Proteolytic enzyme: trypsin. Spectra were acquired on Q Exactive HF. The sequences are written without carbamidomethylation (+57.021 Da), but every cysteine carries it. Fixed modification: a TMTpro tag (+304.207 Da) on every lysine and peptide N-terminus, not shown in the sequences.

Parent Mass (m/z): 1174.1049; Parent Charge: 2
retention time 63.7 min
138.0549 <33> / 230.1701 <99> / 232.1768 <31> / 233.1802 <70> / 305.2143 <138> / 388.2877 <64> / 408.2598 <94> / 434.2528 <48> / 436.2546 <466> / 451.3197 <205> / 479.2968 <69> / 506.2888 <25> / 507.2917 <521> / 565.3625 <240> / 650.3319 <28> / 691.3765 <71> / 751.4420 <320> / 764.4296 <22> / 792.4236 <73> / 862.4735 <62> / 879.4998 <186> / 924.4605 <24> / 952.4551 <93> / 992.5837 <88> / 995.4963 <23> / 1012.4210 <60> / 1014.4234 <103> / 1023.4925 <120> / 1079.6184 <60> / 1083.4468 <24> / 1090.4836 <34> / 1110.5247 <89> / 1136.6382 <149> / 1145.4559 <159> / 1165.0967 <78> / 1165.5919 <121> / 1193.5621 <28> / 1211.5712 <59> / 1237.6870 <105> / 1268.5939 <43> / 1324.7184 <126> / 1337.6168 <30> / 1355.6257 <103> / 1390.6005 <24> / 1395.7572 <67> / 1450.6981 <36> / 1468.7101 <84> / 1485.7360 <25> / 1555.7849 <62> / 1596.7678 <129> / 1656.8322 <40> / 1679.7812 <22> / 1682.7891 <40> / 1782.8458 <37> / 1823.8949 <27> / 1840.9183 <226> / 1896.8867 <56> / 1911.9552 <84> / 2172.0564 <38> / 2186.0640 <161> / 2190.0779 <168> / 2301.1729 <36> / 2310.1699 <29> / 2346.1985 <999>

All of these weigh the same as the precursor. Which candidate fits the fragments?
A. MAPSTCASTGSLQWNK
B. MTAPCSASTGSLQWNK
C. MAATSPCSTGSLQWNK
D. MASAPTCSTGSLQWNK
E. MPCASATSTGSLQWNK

Candidate A, MAPSTCASTGSLQWNK. Ion matches (b and y): 28 for A, 22 for B, 22 for C, 22 for D and 21 for E.

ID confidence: 99%
Fragment annotation: 305.2143 = cleaved tag, 408.2598 = a1, 436.2546 = b1, 451.3197 = y1, 479.2968 = a2, 507.2917 = b2, 565.3625 = y2, 691.3765 = b4, 751.4420 = y3, 764.4296 = a5, 792.4236 = b5, 862.4735 = y4-17, 879.4998 = y4, 924.4605 = a6, 952.4551 = b6, 992.5837 = y5, 995.4963 = a7, 1023.4925 = b7, 1079.6184 = y6, 1110.5247 = b8, 1136.6382 = y7, 1165.0967 = prec-18^2+, 1165.5919 = prec-17^2+, 1193.5621 = b9-18, 1211.5712 = b9, 1237.6870 = y8, 1268.5939 = b10, 1324.7184 = y9, 1337.6168 = b11-18, 1355.6257 = b11, 1395.7572 = y10, 1450.6981 = b12-18, 1468.7101 = b12, 1555.7849 = y11, 1596.7678 = b13, 1656.8322 = y12, 1782.8458 = b14, 1823.8949 = y14-17, 1840.9183 = y14, 1896.8867 = b15, 1911.9552 = y15